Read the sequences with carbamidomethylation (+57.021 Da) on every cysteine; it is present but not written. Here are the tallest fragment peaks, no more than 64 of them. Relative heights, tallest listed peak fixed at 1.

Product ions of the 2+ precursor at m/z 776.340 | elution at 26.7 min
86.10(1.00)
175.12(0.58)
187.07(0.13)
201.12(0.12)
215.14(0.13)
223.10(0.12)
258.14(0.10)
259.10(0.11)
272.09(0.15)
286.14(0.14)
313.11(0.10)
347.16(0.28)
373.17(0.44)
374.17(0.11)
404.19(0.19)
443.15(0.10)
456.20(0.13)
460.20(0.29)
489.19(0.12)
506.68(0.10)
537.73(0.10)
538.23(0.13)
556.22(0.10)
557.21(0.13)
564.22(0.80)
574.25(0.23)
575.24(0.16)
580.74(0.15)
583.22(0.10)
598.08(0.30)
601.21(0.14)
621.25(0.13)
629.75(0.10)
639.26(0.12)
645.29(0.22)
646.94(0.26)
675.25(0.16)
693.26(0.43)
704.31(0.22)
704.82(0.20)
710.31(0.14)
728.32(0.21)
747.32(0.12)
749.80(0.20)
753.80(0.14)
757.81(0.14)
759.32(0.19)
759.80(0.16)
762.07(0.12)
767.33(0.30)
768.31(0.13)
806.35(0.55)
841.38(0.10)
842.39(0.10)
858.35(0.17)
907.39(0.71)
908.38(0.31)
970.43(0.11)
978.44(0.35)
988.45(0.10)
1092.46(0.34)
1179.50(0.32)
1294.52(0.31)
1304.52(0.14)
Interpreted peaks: 175.12 is y1; 347.16 is y3; 404.19 is y4; 564.22 is y5; 693.26 is y6; 806.35 is y7; 907.39 is y8; 978.44 is y9; 1092.46 is y10; 1179.50 is y11; 1294.52 is y12; 704.31 is y13(2+); 258.14 is b3; 373.17 is b4; 460.20 is b5; 574.25 is b6; 645.29 is b7; 988.45 is b10; 675.25 is y6-H2O; 537.73 is y10-H2O(2+); 538.23 is y10-NH3(2+); 639.26 is y12-NH3(2+); 557.21 is b6-NH3; 728.32 is b8-H2O; 842.39 is b9-NH3; 970.43 is b10-H2O; 767.33 is precursor-H2O(2+); 215.14 is int TL; 374.17 is int SNAT; 86.10 is immonium L/I
Sequence: SGIDSNATLECGGDR
Conf.: almost certain
Other contenders: none
Formula: C59H98N20O27S | Calculated monoisotopic mass: 1550.6631 Da | Residues the ladder does not order: S1-G2, G13-D14

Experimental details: Sample from Morus alba. Sample conditions: material: suspension culture cells; extract: total protein, phenol extraction, tryptic digest. The peptides come from proteins digested with trypsin. How were the spectra acquired? On 6550 iFunnel Q-TOF LC/MS, using CID.